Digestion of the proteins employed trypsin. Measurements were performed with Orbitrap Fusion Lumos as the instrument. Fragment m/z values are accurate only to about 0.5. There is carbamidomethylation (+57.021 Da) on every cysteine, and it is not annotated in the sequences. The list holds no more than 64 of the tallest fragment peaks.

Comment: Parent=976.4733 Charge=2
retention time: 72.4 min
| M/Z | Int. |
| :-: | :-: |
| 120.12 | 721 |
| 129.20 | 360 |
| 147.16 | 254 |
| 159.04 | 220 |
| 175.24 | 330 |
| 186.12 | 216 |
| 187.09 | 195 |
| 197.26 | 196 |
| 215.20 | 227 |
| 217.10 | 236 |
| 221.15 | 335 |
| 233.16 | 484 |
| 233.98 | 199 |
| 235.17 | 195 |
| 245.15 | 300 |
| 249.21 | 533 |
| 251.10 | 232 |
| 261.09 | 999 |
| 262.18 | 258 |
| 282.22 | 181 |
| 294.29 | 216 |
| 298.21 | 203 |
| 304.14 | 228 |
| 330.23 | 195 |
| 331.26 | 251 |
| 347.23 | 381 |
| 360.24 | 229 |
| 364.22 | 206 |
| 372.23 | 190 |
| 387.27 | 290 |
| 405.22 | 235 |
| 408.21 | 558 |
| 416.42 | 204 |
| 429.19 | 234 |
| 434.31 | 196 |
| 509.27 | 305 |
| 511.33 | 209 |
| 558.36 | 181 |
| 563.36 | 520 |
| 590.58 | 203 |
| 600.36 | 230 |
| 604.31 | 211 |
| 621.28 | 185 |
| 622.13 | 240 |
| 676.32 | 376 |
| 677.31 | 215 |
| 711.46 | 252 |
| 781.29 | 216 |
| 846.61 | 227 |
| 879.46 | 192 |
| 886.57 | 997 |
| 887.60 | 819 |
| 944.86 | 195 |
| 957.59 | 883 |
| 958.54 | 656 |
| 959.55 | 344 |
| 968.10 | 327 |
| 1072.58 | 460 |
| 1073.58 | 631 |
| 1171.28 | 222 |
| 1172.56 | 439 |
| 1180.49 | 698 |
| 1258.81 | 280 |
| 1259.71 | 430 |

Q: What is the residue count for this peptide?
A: 18 residues in total.

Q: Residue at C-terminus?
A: R, arginine.

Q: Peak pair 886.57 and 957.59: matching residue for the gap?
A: The step is 71.02; alanine (A) has residue mass 71.04 and matches it.

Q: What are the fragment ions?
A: y1+ +R (175.24), y3+ +TA (347.23), y5+ +SE (563.36), y8+ +PLL (886.57), y9+ +A (957.59), y10+ +D (1072.58), y12+ +SV (1258.81), y16++ (846.61), b2+ +ME (261.09), b3+ +F (408.21), b4+ +T (509.27), b7+ +GQS (781.29), y3-NH3+ (330.23), a2+ (233.16), y6+ or b6-H2O+ (676.32), imm F (120.12), y9+ 13C (958.54)

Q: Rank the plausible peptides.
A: MEFTGQSVDAPLLSETAR 0.99